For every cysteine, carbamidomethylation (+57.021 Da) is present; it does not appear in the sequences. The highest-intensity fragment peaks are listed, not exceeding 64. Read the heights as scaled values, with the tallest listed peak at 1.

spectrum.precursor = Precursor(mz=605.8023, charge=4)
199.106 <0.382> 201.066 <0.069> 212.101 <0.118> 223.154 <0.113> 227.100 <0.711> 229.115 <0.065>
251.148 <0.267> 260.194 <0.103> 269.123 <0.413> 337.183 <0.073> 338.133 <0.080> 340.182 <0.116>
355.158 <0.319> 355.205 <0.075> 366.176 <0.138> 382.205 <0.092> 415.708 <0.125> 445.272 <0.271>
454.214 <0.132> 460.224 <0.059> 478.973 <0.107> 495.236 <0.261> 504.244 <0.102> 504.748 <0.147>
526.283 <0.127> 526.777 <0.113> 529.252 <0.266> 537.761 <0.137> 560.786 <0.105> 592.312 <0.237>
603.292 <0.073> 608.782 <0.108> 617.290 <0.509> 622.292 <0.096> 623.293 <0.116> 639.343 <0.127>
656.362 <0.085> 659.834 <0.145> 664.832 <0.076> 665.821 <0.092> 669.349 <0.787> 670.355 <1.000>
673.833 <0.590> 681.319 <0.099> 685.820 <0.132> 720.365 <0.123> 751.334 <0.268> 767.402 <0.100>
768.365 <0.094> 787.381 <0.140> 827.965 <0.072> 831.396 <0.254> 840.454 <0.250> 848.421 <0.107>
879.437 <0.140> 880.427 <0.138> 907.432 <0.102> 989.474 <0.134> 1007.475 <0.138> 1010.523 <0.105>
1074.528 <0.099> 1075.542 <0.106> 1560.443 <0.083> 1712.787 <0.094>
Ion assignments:
a2 223.154
b2 251.148
y2 260.194
int(PEL) 340.182
int(QPE) 355.158
b3 366.176
y4 445.272
b8-H2O^2 495.236
b8^2 504.244
y9-NH3^2 529.252
y9^2 537.761
y5 592.312
b10-NH3^2 608.782
b10^2 617.290
b5 622.292
y6-CH4SO 656.362
b11-H2O^2 664.832
b11^2 673.833
y6 720.365
b6 751.334
y7-NH3 831.396
y7 848.421
b8-H2O 989.474
b8 1007.475
y9-CH4SO 1010.523
y9 1074.528
Ranking:
1. HLDQQEKQPELPEQQM[Oxidation]GQLK, almost certain, 99%
Formula: C102H166N30O36S
Calculated mass: 2419.1802 Da
Bonds covered: 12 of 19
Protein match: Involucrin (IVL, P07476)
Position in protein: 295-314
Organism: Homo sapiens
Precursor neutral mass: 2419.180 Da

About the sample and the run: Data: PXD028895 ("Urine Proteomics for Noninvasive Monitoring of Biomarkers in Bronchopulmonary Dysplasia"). The biological material was derived from Homo sapiens. Feasibility study of urine proteomics in extremely low gestational age newborns at risk for bronchopulmonary dysplasia, using urine collected within 72 hours of birth. About half of the infants later developed bronchopulmonary dysplasia and half served as controls. Sample details: material: urine; time: within 72 hours of birth; extract: MStern Blotting tryptic digest. The sample was digested using trypsin. Spectra from Q Exactive, fragmentation method HCD.